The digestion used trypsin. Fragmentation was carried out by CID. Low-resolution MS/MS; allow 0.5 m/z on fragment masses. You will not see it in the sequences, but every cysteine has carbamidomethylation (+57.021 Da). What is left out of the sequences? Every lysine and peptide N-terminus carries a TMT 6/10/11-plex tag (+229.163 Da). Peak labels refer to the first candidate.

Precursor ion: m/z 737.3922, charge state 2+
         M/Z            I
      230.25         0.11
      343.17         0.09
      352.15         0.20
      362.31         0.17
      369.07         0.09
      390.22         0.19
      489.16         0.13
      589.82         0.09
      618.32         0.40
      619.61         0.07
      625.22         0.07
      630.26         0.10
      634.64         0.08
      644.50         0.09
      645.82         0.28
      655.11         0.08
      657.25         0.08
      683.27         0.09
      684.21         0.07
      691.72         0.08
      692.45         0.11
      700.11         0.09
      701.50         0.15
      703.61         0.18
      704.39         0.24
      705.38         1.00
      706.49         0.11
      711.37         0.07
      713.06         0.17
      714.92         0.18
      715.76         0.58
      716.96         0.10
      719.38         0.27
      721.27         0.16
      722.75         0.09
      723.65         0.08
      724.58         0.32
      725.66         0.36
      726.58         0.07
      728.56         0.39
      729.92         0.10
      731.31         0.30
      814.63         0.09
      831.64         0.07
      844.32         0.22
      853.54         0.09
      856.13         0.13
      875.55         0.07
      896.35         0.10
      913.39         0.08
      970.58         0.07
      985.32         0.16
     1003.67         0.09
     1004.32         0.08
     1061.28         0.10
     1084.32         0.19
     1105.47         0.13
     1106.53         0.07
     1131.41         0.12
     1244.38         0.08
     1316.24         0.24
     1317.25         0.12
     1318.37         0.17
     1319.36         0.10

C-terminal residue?
Arginine (R)

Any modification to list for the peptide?
No.

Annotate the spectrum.
y3 +PPR = 369.07 | y5 +CT = 630.26 | y8 +EIL = 985.32 | y9 +V = 1084.32 | b1 +C = 390.22 | b2 +V = 489.16 | b3 +E = 618.32 | b4 +I = 731.31 | b5 +L = 844.32 | b6 +C = 1004.32 | b7 +T = 1105.47 | y3-NH3 = 352.15 | a1 = 362.31 | parent-H2O++ = 728.56 | b7 13C = 1106.53

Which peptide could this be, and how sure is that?
#1 CVEILCTPPR (very high)

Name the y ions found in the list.
y3, y5, y8 and y9.